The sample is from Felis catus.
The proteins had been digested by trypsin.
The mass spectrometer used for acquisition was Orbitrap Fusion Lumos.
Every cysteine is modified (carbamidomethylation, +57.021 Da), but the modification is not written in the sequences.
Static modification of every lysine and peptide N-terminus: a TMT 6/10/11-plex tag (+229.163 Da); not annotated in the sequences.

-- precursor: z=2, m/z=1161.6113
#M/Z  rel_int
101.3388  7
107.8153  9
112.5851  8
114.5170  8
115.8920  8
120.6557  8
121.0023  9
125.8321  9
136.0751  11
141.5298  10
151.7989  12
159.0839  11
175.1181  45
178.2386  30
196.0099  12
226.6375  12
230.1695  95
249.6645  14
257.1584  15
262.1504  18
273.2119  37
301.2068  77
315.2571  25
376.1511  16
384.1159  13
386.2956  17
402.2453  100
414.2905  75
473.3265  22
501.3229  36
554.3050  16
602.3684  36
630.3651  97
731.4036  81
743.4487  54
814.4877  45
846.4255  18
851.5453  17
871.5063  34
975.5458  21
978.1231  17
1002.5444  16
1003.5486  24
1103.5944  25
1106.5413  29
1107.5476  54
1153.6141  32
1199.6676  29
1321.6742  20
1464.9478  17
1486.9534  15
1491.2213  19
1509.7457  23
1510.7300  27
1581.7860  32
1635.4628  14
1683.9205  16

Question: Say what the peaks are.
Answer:
175.12,y(1) +R
402.25,y(3) +QV
731.40,y(6) +TLD
846.43,y(7) +D
1106.54,y(9) +PY
301.21,b(1) +A
414.29,b(2) +L
501.32,b(3) +S
630.37,b(4) +E
743.45,b(5) +I
814.49,b(6) +A
871.51,b(7) +G
1002.54,b(8) +M
1103.59,b(9) +T
257.16,y(2)-NH3
273.21,a(1)
386.30,a(2)
473.33,a(3)
602.37,a(4)
376.15,int(PYD)
136.08,Imm-Y
230.17,tag ion

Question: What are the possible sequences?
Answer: {"ALSEIAGMTLPYDTLDQVR": "high"}

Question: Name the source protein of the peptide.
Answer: NADH-ubiquinone oxidoreductase 75 kDa subunit, mitochondrial (NDUFS1, A0ABI7ZB33), residues 589 to 607.

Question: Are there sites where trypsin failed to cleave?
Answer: No missed cleavages.